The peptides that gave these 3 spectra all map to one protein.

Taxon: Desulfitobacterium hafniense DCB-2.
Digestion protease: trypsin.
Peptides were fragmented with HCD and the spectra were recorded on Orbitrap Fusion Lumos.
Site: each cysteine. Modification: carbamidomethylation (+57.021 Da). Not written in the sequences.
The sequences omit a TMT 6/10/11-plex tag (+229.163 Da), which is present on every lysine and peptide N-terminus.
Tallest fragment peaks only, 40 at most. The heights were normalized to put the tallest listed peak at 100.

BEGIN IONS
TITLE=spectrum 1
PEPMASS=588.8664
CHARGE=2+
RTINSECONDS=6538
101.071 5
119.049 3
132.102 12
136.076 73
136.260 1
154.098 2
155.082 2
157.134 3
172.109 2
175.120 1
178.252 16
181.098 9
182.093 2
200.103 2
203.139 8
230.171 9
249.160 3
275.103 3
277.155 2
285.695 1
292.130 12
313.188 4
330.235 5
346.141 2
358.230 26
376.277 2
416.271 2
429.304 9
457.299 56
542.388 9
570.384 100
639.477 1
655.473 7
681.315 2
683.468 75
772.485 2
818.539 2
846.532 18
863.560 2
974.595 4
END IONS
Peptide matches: {"QVLIYQAL": "99%"}
Ion assignments:
132.102	y(1)
203.139	y(2)
358.230	b(1)
457.299	b(2)
570.384	b(3)
683.468	b(4)
846.532	b(5)
974.595	b(6)
313.188	y(3)-18
330.235	a(1)
429.304	a(2)
542.388	a(3)
655.473	a(4)
818.539	a(5)
172.109	internal QA-28
200.103	internal QA
249.160	internal IY-28
277.155	internal IY
292.130	internal YQ
101.071	Q immonium
136.076	Y immonium
230.171	intact tag

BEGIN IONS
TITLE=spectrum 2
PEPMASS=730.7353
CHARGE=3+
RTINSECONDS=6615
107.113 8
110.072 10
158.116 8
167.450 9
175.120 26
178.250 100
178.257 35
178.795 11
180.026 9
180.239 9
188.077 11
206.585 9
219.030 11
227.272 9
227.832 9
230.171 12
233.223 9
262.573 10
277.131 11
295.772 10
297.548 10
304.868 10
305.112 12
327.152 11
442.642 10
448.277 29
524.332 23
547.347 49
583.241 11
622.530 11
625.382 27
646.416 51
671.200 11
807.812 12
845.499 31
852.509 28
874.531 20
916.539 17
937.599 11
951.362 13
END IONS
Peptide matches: {"FAVVIDDTTM(ox)NITHVIR": "99%"}
Ion assignments:
175.120	y(1)
524.332	y(4)
625.382	y(5)
852.509	y(7)
448.277	b(2)
547.347	b(3)
646.416	b(4)
874.531	b(6)
110.072	H immonium
230.171	intact tag

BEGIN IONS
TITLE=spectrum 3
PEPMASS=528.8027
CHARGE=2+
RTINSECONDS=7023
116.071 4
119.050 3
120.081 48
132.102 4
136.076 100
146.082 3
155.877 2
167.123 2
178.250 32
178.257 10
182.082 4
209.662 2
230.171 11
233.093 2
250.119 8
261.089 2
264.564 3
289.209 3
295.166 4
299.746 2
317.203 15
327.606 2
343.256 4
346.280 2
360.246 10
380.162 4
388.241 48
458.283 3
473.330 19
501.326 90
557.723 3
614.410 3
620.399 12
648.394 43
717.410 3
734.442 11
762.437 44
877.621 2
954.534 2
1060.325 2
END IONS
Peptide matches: {"SALFNYL": "98%"}
Ion assignments:
132.102	y(1)
295.166	y(2)
317.203	b(1)
388.241	b(2)
501.326	b(3)
648.394	b(4)
762.437	b(5)
289.209	a(1)
360.246	a(2)
473.330	a(3)
620.399	a(4)
734.442	a(5)
120.081	F immonium
136.076	Y immonium
230.171	intact tag

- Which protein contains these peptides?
  Glutamate--tRNA ligase (gltX, Q250Q8).

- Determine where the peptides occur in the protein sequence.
  SALFNYL (21-27), FAVVIDDTTMNITHVIR (195-211), QVLIYQAL (222-229).

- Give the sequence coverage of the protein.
  Together they cover 32 out of 488 residues (7%).